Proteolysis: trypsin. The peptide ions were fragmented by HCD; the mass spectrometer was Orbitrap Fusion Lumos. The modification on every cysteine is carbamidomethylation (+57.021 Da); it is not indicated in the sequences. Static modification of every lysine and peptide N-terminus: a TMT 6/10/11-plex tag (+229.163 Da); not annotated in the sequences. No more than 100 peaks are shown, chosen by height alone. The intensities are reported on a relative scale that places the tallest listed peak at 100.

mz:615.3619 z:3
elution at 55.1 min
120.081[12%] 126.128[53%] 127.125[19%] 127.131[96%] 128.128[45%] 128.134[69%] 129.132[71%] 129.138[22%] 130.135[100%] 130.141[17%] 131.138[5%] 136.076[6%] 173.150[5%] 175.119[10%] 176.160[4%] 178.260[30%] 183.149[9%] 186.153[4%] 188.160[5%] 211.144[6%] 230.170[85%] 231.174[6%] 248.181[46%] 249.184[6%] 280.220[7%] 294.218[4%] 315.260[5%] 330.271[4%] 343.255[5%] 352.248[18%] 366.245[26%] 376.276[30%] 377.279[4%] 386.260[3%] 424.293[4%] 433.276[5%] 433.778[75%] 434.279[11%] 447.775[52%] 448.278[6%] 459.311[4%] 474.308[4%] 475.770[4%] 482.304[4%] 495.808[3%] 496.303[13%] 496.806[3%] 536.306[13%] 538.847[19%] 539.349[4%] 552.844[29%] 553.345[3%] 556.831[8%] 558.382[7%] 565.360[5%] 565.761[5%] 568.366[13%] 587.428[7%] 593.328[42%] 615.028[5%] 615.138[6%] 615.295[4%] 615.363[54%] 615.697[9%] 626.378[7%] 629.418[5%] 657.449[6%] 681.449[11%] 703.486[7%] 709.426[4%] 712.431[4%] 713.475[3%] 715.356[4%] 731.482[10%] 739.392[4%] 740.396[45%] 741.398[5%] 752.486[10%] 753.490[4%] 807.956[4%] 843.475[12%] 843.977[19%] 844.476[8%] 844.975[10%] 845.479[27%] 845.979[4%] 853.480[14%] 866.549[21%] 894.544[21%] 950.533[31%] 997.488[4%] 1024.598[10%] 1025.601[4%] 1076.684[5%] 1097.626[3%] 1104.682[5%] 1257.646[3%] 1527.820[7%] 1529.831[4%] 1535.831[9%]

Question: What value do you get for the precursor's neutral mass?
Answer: 1843.064 Da. Working: subtract the proton mass 1.00728 from the m/z, then multiply by 3.

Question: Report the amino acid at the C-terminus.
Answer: Lysine, symbol K.

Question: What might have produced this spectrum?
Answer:
1. KGSYPLFGCK (prob. 99%)

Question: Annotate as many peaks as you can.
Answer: 120.08: F immonium, 126.13: reporter ion, 127.13: reporter ion, 127.13: reporter ion, 128.13: reporter ion, 128.13: reporter ion, 129.13: reporter ion, 129.14: reporter ion, 130.14: reporter ion, 130.14: reporter ion, 131.14: reporter ion, 136.08: Y immonium, 230.17: intact tag, 231.17: intact tag isotope, 294.22: b1++, 366.25: b3++, 376.28: y1, 377.28: y1 isotope, 447.78: b4++, 448.28: b4++ isotope, 475.77: y6++, 496.30: b5++, 496.81: b5++ isotope, 536.31: y2, 552.84: b6++, 553.35: b6++ isotope, 587.43: b1, 593.33: y3, 615.36: parent+++, 615.70: parent+++ isotope, 626.38: b7++, 703.49: a3, 713.48: b3-H2O, 731.48: b3, 740.40: y4, 741.40: y4 isotope, 853.48: y5, 866.55: a4, 894.54: b4, 950.53: y6, 1076.68: a6, 1104.68: b6, 1257.65: y9